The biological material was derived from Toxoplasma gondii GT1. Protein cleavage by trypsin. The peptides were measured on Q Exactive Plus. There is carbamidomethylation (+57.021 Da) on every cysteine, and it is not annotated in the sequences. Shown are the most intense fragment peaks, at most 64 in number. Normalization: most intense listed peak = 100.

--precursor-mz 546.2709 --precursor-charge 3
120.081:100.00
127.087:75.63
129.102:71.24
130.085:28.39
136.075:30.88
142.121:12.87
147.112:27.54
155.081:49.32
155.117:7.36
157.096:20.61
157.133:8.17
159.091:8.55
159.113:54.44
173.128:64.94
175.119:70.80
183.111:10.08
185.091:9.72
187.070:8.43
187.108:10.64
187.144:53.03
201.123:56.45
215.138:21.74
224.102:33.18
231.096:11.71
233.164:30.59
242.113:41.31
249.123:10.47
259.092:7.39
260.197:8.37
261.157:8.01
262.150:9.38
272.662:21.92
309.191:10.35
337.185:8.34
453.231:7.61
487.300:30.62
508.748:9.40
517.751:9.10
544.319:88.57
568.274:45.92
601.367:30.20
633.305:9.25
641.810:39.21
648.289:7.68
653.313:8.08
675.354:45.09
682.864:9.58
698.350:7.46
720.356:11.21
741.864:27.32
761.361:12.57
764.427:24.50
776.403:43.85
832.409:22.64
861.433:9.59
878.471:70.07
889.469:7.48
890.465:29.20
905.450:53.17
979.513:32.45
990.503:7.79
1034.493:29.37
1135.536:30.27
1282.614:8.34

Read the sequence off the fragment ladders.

The 3+ precursor ion, m/z 546.2709, has neutral mass 1635.791 Da.

The y ladder begins at 19.018 (water plus a proton) and is read from the C-terminus:
y1 175.119: +156.101 = R
y ion 487.300: +312.181 = unidentified residues
y ion 544.319: +57.019 = G
y ion 675.354: +131.035 = M
y ion 776.403: +101.049 = T
y ion 905.450: +129.047 = E
y ion 1034.493: +129.043 = E
y ion 1135.536: +101.043 = T
y ion 1282.614: +147.078 = F
What remains between the final y ion and the whole peptide (MH+)? 354.18 = unidentified residues

b ladder, read from the N-terminal end, beginning with a proton (1.007):
b2 155.081: +154.074 = tentatively G + P, order unknown
b3 242.113: +87.032 = S

Across the two ladders, b 242.113 to the complement of y 1282.614: 113.08 = L/I

Sequence with mass gaps: [154.074]SLFTEETMG[312.181]R. Mass does not tell L from I, so L stands for either.

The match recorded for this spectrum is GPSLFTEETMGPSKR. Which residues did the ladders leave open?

- GP: calculated 154.074, observed 154.074
- PSK: calculated 312.180, observed 312.181
The whole peptide comes to 1635.793 Da, against 1635.791 measured.

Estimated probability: 99%
Peak assignments: 120.08 imm(F); 127.09 a2; 155.08 b2; 157.10 PS-CO internal; 173.13 SL-CO internal; 175.12 y1; 183.11 SL-H2O internal; 185.09 PS internal; 201.12 SL internal; 224.10 b3-H2O; 231.10 TE internal; 233.16 LF-CO internal; 242.11 b3; 249.12 FT internal; 259.09 EE internal; 261.16 LF internal; 272.66 y5^2+; 337.19 b4-H2O; 453.23 y8^2+; 487.30 y4; 508.75 y9-H2O^2+; 517.75 y9^2+; 544.32 y5; 568.27 y10^2+; 633.31 y11-NH3^2+; 641.81 y11^2+; 675.35 y6; 698.35 y12^2+; 741.86 y13^2+; 776.40 y7; 905.45 y8; 1034.49 y9; 1135.54 y10; 1282.61 y11